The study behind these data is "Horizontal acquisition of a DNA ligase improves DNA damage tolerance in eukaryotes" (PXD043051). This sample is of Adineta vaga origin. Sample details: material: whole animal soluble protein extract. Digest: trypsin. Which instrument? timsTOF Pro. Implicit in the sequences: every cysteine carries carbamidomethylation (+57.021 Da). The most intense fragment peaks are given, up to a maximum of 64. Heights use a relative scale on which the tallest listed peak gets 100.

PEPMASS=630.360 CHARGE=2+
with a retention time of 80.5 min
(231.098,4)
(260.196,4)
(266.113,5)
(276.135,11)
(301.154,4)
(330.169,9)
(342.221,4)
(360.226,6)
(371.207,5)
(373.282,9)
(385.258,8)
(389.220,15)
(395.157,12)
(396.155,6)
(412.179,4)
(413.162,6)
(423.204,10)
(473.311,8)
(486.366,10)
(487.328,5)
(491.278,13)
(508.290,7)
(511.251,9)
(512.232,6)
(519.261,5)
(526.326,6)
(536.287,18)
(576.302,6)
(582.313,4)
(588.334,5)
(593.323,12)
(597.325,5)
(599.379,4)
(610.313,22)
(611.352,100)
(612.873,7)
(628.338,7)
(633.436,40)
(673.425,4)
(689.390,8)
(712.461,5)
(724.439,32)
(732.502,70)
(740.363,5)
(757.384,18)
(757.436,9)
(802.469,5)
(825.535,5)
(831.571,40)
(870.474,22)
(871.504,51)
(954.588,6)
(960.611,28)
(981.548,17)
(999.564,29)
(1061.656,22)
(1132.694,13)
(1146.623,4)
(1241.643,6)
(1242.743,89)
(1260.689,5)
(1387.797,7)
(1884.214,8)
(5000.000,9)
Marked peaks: {"371.207": "b3-H2O", "385.258": "y3", "389.220": "b3", "423.204": "internal FQF", "491.278": "y8-H2O^2", "508.290": "a4", "519.261": "b4-NH3", "536.287": "b4", "611.352": "y5", "724.439": "y6", "871.504": "y7", "981.548": "y8-H2O", "999.564": "y8", "1146.623": "y9"}
Candidate peptides:
1) IFQFLPELPR 99%
Modified residues: none
Chemical formula: C62H94N14O14
Explained intensity: 33%
Protein match: Amine oxidase domain-containing protein (XAT740_LOCUS28038, A0A815CKF9)
Position in protein: 276-285
Measured neutral mass: 1258.705 Da